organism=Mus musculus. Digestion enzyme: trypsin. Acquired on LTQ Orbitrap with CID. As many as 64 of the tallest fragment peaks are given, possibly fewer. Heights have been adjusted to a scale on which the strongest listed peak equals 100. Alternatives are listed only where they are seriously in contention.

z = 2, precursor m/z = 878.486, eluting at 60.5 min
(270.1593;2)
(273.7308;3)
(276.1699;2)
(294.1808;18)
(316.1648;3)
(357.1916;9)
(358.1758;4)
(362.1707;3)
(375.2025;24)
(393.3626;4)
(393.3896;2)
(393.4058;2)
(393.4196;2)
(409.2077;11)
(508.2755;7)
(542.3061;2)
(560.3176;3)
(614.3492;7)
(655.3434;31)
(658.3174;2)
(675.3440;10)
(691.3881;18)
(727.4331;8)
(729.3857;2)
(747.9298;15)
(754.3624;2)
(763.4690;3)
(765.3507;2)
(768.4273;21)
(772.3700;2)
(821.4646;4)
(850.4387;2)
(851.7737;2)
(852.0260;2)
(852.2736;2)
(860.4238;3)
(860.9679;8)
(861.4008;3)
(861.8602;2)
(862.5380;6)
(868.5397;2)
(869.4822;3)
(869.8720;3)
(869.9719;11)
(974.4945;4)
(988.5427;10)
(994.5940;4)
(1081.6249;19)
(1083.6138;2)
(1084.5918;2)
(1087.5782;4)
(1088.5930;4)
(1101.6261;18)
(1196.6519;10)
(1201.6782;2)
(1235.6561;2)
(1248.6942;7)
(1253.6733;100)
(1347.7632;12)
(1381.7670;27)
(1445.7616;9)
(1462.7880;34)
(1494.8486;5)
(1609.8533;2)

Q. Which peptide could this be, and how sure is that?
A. NFLKGDSLIIFVDFK
Confidence in the match: 0.99

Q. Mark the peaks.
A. 276.1699 -> y2-H2O; 294.1808 -> y2; 357.1916 -> b3-H2O; 358.1758 -> b3-NH3; 362.1707 -> internal FVD; 375.2025 -> b3; 409.2077 -> y3; 508.2755 -> y4; 542.3061 -> b5-H2O; 560.3176 -> b5; 655.3434 -> y5; 658.3174 -> b6-NH3; 675.3440 -> b6; 691.3881 -> y12++; 747.9298 -> y13++; 768.4273 -> y6; 821.4646 -> y14++; 869.4822 -> precursor-H2O++; 869.9719 -> precursor-NH3++; 988.5427 -> b9; 994.5940 -> y8; 1081.6249 -> y9; 1083.6138 -> b10-H2O; 1084.5918 -> b10-NH3; 1101.6261 -> b10; 1196.6519 -> y10; 1235.6561 -> y11-H2O; 1248.6942 -> b11; 1253.6733 -> y11; 1347.7632 -> b12; 1381.7670 -> y12; 1445.7616 -> b13-NH3; 1462.7880 -> b13; 1494.8486 -> y13; 1609.8533 -> b14

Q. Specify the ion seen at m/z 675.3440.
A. The ion b6 accounts for m/z 675.3440: the first 6 residues (NFLKGD), charge 1+.

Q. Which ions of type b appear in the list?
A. b3, b5, b6, b9, b10, b11, b12, b13 and b14.